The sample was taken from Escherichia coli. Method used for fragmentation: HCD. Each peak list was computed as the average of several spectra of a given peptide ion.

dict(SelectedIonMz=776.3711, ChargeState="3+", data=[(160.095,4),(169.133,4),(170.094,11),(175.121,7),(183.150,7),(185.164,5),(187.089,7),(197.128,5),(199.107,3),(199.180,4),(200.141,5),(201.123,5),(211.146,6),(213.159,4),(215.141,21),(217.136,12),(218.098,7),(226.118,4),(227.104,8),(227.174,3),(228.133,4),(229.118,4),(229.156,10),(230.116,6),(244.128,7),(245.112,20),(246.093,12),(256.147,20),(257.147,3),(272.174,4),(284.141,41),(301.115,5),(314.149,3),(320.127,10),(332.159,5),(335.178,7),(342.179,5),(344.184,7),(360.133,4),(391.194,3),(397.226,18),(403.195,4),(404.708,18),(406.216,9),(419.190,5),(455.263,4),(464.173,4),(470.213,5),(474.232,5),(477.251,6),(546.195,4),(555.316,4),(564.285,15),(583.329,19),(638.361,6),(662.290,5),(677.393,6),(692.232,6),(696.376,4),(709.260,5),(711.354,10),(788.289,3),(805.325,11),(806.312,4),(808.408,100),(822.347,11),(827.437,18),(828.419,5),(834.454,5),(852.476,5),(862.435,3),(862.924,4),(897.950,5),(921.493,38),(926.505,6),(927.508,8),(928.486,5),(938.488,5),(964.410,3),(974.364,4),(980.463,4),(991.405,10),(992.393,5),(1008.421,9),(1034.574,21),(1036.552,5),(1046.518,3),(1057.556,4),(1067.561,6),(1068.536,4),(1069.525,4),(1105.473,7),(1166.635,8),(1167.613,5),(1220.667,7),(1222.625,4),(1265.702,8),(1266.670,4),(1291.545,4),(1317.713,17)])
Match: NMNGEYVW[Oxidation]PWILPFSAAGMK (very high, 98%)
Mods: oxidation on W8; Bonds covered: 14 of 19; Residues the ladder does not order: N1-M2, G4-E5, V7-W8, G18-K20
Peaks accounted for: 218.10 a2+ | 230.12 int(SAA) | 246.09 b2+ | 301.12 int(NGE) | 314.15 int(PFS-H2O) | 332.16 int(PFS) | 335.18 y3+ | 360.13 b3+ | 397.23 int(PWI) | 403.20 int(PFSA) | 404.71 y8++ | 406.22 y4+ | 474.23 int(PFSAA) | 477.25 y5+ | 546.20 b5+ | 564.29 y6+ | 692.23 b6-NH3+ | 709.26 b6+ | 711.35 y7+ | 808.41 y8+ | 921.49 y9+ | 992.39 b8-H2O+ | 1034.57 y10+ | 1220.67 y11+ | 1317.71 y12+